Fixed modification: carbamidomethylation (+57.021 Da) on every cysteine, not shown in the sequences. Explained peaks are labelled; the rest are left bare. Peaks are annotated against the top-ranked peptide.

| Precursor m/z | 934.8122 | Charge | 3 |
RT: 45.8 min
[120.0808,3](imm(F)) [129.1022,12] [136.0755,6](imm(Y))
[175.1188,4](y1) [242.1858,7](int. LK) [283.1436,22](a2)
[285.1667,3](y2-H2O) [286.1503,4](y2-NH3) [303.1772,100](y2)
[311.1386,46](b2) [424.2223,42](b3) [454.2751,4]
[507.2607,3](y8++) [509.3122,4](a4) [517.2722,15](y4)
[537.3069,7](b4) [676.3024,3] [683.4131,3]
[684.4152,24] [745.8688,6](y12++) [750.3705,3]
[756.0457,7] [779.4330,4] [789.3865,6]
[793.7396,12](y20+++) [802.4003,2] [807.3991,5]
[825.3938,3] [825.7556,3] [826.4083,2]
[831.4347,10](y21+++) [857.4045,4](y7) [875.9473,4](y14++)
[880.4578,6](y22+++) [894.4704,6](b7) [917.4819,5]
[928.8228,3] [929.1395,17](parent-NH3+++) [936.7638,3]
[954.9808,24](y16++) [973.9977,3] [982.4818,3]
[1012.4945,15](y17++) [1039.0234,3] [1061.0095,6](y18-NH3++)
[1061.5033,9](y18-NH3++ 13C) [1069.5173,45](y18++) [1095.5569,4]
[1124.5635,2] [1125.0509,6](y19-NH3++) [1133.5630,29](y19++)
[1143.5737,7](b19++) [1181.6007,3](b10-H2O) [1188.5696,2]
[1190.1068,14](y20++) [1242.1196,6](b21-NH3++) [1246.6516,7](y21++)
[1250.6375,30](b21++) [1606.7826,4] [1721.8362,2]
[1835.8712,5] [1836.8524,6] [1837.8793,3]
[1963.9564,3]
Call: YFLLKNDGTFIGYKERPQDVDQR 99%
Mods: none
Molecular formula: C127H192N34O38
Calculated mass: 2801.4137 Da
Precursor error: +0.4 ppm
Matched intensity: 80%
Protein: RAC-alpha serine/threonine-protein kinase (AKT1, P31749)

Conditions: The sample was obtained from Homo sapiens. The protease here was trypsin. The experiment used HCD for fragmentation.